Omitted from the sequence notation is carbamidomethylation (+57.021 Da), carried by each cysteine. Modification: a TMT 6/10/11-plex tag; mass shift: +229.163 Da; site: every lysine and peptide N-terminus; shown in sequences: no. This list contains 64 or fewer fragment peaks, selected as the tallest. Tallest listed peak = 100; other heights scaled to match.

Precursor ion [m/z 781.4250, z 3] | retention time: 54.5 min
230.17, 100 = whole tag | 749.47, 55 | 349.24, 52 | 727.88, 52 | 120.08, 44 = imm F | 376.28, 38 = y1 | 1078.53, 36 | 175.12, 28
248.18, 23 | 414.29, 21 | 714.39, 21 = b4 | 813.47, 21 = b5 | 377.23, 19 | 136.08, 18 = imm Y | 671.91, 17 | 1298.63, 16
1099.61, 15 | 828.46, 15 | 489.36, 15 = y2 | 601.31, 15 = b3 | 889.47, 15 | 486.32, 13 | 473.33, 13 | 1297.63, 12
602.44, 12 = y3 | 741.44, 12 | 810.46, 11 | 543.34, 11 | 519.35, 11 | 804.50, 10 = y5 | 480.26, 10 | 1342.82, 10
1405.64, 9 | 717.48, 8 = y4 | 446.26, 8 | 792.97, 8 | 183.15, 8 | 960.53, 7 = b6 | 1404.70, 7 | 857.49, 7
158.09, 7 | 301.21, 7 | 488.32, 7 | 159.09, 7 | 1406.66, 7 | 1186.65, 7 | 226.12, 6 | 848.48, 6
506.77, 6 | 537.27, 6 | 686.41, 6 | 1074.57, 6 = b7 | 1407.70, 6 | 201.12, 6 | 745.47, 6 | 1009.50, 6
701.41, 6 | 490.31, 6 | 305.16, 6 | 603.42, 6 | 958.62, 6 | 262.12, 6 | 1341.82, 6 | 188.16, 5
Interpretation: EQNIVFNAETYSN[+0.9840]LIK
Reliability: very strong, 99%
Lower-ranked matches: none
Theoretical neutral mass: 2341.2571 Da | Mass error: -1.7 ppm | Backbone bonds with an ion: 10 of 15 | Protein: Leucine-rich PPR motif-containing protein, mitochondrial (LRPPRC, P42704) | Position in protein: 1060-1075 | Taxon: Homo sapiens

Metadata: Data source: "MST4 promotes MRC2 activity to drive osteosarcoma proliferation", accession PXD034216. Taxonomy: Homo sapiens. The sample: strain: SaOS-2; material: osteosarcoma cells; tmt mix: MST4 overexpression and empty vector control, three replicates each. The digesting enzyme was trypsin. Spectra from Orbitrap Fusion, fragmentation method HCD.